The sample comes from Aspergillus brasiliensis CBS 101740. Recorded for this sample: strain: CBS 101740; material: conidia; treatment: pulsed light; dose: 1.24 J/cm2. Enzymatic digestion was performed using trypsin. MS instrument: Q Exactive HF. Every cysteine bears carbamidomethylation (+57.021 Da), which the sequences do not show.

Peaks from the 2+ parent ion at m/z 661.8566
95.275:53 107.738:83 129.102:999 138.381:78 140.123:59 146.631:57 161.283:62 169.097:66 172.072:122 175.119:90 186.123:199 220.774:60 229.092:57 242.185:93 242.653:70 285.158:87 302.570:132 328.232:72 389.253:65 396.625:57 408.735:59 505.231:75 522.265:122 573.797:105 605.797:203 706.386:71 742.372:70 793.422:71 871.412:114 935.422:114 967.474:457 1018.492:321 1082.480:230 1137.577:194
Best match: GKGISSSALPYSR 0.99
Molecular formula: C57H95N17O19 | Monoisotopic mass: 1321.6990 Da | Mass error: -0.3 ppm | Intensity explained: 28% | Cleavages seen: 6 of 12 | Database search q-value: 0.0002 | Organism: Aspergillus brasiliensis
Annotation:
mz,ion
967.47,y9
186.12,b2
1137.58,y11
522.27,y4
175.12,y1
505.23,y4-NH3
793.42,y7
706.39,y6
169.10,b2-NH3